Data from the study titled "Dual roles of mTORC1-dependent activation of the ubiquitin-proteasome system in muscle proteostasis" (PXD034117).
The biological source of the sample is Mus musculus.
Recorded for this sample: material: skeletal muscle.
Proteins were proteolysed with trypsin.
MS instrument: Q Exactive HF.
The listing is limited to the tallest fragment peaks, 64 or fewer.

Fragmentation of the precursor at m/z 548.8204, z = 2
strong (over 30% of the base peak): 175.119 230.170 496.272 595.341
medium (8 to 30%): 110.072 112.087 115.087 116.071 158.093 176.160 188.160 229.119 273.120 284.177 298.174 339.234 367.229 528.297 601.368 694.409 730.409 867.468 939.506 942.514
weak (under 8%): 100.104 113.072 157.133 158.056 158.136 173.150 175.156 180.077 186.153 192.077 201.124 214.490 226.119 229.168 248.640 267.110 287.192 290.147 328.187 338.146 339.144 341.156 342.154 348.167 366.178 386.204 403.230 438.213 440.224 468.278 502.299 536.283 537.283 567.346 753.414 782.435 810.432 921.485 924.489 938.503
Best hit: [+229.1629]-HEVVLDR 0.99
Chemical formula: C45[13C]4H82N13[15N]O14
Precursor error: +2.1 ppm
Intensity explained: 62%
Backbone bonds with an ion: 6 of 6
Measured neutral mass: 1095.626 Da
Order not shown by the fragments: none
Labelled peaks: 110.07 -> imm H; 112.09 -> imm R-NH3; 158.09 -> y1-NH3; 175.12 -> y1; 201.12 -> int. EV-CO; 229.12 -> int. EV; 230.17 -> tag ion; 273.12 -> y2-NH3; 290.15 -> y2; 328.19 -> int. EVV; 339.23 -> a1; 367.23 -> b1; 386.20 -> y3-NH3; 403.23 -> y3; 468.28 -> a2; 496.27 -> b2; 502.30 -> y4; 567.35 -> a3; 595.34 -> b3; 601.37 -> y5; 694.41 -> b4; 730.41 -> y6